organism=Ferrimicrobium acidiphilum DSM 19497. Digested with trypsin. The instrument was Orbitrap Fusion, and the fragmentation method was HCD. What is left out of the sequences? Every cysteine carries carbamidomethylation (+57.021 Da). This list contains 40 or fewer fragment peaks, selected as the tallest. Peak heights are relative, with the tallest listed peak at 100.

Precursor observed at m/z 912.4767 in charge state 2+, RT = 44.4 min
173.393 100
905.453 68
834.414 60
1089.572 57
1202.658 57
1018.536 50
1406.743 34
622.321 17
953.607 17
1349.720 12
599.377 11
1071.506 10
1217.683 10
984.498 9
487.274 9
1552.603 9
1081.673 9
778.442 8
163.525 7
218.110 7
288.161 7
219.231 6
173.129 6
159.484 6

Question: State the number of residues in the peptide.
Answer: Its length is 17 residues.

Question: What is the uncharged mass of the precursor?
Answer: With 1.00728 as the proton mass, (m/z − 1.00728) × 2 = 1822.939 Da.

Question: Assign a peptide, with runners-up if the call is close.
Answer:
- FAAQGFLALAPDLYNGR (secure)

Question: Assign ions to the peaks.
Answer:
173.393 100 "?"
905.453 68 "y(8)+"
834.414 60 "y(7)+"
1089.572 57 "y(10)+"
1202.658 57 "y(11)+"
1018.536 50 "y(9)+"
1406.743 34 "y(13)+"
622.321 17 "?"
953.607 17 "?"
1349.720 12 "y(12)+"
599.377 11 "?"
1071.506 10 "?"
1217.683 10 "?"
984.498 9 "?"
487.274 9 "?"
1552.603 9 "?"
1081.673 9 "?"
778.442 8 "?"
163.525 7 "?"
218.110 7 "?"
288.161 7 "?"
219.231 6 "?"
173.129 6 "?"
159.484 6 "?"

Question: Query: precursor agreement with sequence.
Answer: Error +1.2 ppm vs. calculated m/z 912.4756.

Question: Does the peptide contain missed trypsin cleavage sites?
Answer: No missed cleavages.

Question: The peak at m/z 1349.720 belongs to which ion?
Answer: m/z 1349.720, ion y(12)+, the last 12 residues (FLALAPDLYNGR), charge 1+.

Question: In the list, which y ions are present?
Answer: y7, y8, y9, y10, y11, y12 and y13.